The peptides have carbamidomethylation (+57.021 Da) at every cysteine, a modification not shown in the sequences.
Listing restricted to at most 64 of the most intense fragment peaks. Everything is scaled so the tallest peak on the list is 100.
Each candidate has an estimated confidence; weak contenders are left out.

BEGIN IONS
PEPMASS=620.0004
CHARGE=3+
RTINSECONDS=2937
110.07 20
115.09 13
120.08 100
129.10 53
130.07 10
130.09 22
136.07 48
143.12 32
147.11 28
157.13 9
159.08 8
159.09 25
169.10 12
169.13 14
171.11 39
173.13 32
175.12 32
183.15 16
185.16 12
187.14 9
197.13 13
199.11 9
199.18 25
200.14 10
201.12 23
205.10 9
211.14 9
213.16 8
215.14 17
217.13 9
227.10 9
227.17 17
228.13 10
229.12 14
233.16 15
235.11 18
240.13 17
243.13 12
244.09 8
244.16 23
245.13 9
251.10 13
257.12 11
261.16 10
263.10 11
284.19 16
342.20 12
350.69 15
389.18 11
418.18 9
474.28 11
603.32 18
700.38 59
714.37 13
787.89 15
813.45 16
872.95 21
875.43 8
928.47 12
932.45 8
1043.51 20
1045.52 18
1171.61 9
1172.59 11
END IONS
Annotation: 120.08 [imm F] | 143.12 [a(2)] | 159.09 [imm W] | 171.11 [b(2)] | 175.12 [y(1)] | 257.12 [int GAQ] | 284.19 [b(3)] | 350.69 [y(5)++] | 474.28 [y(3)] | 603.32 [y(4)] | 700.38 [y(5)] | 714.37 [y(12)++] | 787.89 [y(13)++] | 813.45 [y(6)] | 872.95 [y(15)++] | 1043.51 [y(8)] | 1045.52 [b(10)] | 1171.61 [y(9)]
Top candidate: IGLFGAQKDDLPEIWR, almost certain
Modifications: none; Calculated monoisotopic mass: 1856.9785 Da; Mass error: +0.5 ppm; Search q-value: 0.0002; Measured neutral mass: 1856.979 Da; Stretches of unproven order: G5-Q7, I14-W15

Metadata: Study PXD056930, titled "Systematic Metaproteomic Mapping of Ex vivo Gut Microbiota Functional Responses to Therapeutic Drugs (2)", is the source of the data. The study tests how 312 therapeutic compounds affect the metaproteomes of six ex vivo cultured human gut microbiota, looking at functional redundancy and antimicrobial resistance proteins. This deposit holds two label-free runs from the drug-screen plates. Sample conditions: organism: human gut metagenome; material: feces (ex vivo cultured gut microbiota). Peptides were generated by digestion with trypsin. Peptides were fragmented with HCD and the spectra were recorded on Orbitrap Exploris 480.